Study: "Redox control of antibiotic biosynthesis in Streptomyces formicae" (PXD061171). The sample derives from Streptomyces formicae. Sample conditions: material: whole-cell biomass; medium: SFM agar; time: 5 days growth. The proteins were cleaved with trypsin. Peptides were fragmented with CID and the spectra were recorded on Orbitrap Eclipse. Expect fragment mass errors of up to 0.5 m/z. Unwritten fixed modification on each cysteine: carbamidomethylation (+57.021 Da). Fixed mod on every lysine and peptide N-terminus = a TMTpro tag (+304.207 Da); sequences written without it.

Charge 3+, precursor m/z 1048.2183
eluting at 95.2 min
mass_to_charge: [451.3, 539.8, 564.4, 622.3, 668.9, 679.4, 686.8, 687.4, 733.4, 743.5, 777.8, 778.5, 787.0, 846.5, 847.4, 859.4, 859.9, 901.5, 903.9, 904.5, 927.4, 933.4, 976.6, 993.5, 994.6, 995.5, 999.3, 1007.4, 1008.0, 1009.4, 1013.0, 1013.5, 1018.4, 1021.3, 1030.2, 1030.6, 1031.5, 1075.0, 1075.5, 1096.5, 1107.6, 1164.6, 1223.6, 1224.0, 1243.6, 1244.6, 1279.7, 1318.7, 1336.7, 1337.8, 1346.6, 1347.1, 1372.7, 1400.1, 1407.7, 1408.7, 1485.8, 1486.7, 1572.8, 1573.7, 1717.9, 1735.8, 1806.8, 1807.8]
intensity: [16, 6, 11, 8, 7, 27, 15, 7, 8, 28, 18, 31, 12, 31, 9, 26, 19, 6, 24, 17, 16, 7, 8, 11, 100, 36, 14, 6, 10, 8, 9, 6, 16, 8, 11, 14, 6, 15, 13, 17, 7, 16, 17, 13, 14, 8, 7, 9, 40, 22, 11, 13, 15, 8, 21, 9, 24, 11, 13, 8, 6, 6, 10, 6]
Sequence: QTAGAISYFELSYAGDGIN(deam)TVDLK
How sure: 0.95
Share of listed intensity explained: 74% | Protein match: Phosphate-binding protein (KY5_3809, A0A291QBG6) | Measured neutral mass: 3141.633 Da
Ion assignments: y1 at 451.3 | y2 at 564.4 | y3 at 679.4 | y4 at 778.5 | y6 at 994.6 | y7 at 1107.6 | y8 at 1164.6 | y9 at 1279.7 | y10 at 1336.7 | y10^2+ at 668.9 | y11 at 1407.7 | b5 at 733.4 | b6 at 846.5 | b7 at 933.4 | b8 at 1096.5 | b9 at 1243.6 | b10 at 1372.7 | b11 at 1485.8 | b11^2+ at 743.5 | b12 at 1572.8 | b12^2+ at 787.0 | b13 at 1735.8 | b14 at 1806.8 | b14^2+ at 903.9 | b17^2+ at 1018.4 | b18^2+ at 1075.0 | y6-H2O at 976.6 | y10-H2O at 1318.7 | b13-H2O at 1717.9 | b13-H2O^2+ at 859.4 | b17-H2O^2+ at 1009.4 | b21-H2O^2+ at 1223.6 | b23^2+ or y23-H2O^2+ at 1346.6 | b6 isotope at 847.4 | y6 isotope at 995.5 | b9 isotope at 1244.6 | y10 isotope at 1337.8 | y11 isotope at 1408.7 | b11 isotope at 1486.7 | b12 isotope at 1573.7 | b14 isotope at 1807.8